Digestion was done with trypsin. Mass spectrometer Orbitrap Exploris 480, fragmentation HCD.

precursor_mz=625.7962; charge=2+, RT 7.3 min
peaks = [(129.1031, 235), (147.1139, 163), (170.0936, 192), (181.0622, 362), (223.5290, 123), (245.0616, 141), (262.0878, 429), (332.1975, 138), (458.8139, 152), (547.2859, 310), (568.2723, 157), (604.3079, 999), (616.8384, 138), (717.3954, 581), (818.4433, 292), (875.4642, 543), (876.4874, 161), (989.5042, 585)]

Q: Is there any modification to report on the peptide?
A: Yes, the peptide carries oxidation on M2.

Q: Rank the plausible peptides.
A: NM(ox)NGTLGSQGQK
Assignment confidence: 0.99
Alternative assignments: none found

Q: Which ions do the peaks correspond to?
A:
147.1139 → y1 +K
332.1975 → y3 +GQ
547.2859 → y5 +SQ
604.3079 → y6 +G
717.3954 → y7 +L
818.4433 → y8 +T
875.4642 → y9 +G
989.5042 → y10 +N
262.0878 → b2 +NM(ox)
129.1031 → y1-H2O
245.0616 → b2-NH3

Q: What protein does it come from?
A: Putative pre-16S rRNA nuclease (SAMN02745219_02279, A0A1M6ICR1, Desulfofundulus thermosubterraneus), residues 65 to 76.

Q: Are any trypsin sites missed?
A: No site was missed.

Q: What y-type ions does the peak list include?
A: y1, y3, y5, y6, y7, y8, y9 and y10.

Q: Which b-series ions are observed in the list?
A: b2.